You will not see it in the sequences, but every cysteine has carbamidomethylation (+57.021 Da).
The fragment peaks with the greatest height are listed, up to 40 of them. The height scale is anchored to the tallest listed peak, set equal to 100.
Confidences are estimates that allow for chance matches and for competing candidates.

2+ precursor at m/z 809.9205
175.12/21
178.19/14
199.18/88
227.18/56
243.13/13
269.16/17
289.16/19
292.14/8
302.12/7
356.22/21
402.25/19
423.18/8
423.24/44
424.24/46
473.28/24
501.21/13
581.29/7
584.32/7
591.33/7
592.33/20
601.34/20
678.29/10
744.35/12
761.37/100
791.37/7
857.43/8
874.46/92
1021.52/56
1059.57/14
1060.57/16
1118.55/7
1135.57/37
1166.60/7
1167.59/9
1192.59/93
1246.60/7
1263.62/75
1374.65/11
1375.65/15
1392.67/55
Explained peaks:
175.12: y1 +R
289.16: y2 +N
402.25: y3 +L
473.28: y4 +A
601.34: y5 +Q
761.37: y6 +C
874.46: y7 +I
1021.52: y8 +F
1135.57: y9 +N
1192.59: y10 +G
1263.62: y11 +A
1392.67: y12 +E
227.18: b2 +LL
356.22: b3 +E
584.32: y5-NH3
744.35: y6-NH3
857.43: y7-NH3
1118.55: y9-NH3
1246.60: y11-NH3
1374.65: y12-H2O
1375.65: y12-NH3
581.29: b6-NH3
199.18: a2
243.13: internal LE
Putative peptide: LLEAGNFICQALNR, very high
Elemental formula: C70H115N21O21S
Share of listed intensity explained: 78%
Source protein: Hydroxymethylglutaryl-CoA lyase, mitochondrial (HMGCL, P35914)
Residues: 299-312
Precursor neutral mass: 1617.826 Da
Residues the ladder does not order: none

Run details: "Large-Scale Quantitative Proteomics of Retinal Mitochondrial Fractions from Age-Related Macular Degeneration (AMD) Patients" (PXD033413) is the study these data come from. The biological source of the sample is Homo sapiens. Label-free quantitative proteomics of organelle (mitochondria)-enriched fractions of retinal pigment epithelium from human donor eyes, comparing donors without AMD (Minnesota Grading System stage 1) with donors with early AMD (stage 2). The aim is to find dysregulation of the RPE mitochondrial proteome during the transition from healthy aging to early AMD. Experimental condition: material: retinal pigment epithelium, organelle-enriched fraction; clinical group: early AMD (Minnesota Grading System stage 2). Proteins were digested with trypsin. These spectra were measured on Orbitrap Fusion Lumos.